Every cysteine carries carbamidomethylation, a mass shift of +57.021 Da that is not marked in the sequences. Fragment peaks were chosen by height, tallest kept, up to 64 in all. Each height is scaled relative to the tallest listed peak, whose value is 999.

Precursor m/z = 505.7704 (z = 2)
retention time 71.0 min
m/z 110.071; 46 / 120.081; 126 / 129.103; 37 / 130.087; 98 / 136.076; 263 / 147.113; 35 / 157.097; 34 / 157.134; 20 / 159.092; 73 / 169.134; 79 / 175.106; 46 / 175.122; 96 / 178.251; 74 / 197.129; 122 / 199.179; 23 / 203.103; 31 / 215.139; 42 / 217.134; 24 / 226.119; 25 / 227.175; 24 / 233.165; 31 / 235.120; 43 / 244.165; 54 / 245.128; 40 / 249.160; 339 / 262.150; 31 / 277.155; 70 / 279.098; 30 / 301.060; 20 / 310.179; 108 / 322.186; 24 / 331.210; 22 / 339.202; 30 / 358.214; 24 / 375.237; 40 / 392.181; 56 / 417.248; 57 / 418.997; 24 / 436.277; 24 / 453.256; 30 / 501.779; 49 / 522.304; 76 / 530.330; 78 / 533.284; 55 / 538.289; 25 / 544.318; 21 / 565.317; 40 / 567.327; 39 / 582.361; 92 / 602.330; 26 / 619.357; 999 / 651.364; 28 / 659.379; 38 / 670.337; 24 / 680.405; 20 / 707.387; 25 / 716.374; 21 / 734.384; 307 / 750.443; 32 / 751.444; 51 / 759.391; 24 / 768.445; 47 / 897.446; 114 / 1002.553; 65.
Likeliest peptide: LYDPFISR (confidence 0.99)
Calculated mass: 1009.5233 Da
Precursor mass error: +2.9 ppm
Intensity explained: 59%
Neutral mass: 1009.526 Da
Order taken from the database: none
Explained peaks: 120.08 -> imm F; 136.08 -> imm Y; 175.12 -> y1; 245.13 -> y2-NH3; 249.16 -> a2; 262.15 -> y2; 277.16 -> b2; 279.10 -> int. YD; 310.18 -> y5++; 358.21 -> int. PFI; 375.24 -> y3; 392.18 -> b3; 522.30 -> y4; 602.33 -> y5-NH3; 619.36 -> y5; 716.37 -> y6-H2O; 734.38 -> y6; 897.45 -> y7

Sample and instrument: The sample under study is from Moorella thermoacetica ATCC 39073. The sample: strain: ATCC 39073. The digest was prepared with trypsin. Run on Orbitrap Fusion Lumos, fragmented with HCD.